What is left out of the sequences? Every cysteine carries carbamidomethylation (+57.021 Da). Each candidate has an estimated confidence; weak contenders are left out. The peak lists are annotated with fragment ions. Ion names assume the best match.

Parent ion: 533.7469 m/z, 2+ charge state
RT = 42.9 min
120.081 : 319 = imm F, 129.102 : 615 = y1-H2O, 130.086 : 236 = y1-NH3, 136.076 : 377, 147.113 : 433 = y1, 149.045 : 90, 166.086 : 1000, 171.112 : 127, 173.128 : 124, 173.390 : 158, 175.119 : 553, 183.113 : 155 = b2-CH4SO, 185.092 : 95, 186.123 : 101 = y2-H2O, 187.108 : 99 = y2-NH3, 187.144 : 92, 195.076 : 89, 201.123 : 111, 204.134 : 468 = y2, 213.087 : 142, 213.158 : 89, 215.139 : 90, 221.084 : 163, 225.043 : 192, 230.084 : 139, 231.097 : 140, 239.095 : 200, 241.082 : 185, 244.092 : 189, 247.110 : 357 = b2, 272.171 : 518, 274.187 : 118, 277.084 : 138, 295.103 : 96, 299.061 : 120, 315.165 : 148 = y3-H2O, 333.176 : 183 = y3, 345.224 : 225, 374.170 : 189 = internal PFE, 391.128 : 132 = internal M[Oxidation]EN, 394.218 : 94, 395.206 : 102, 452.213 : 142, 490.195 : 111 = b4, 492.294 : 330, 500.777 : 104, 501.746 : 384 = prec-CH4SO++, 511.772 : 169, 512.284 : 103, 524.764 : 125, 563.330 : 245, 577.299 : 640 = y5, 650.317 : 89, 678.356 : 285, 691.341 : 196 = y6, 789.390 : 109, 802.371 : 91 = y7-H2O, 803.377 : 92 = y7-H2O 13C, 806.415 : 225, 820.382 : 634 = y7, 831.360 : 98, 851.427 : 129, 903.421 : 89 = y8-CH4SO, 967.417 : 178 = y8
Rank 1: VM[Oxidation]ENPFEGK [secure]
Modified residues: oxidation on M2 | Bond coverage: 7 of 8 | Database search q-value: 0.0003 | Precursor neutral mass: 1065.479 Da | Order not fixed by the main ion series: P5-F6

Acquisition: The digestion used trypsin. Acquired on Orbitrap Fusion with HCD.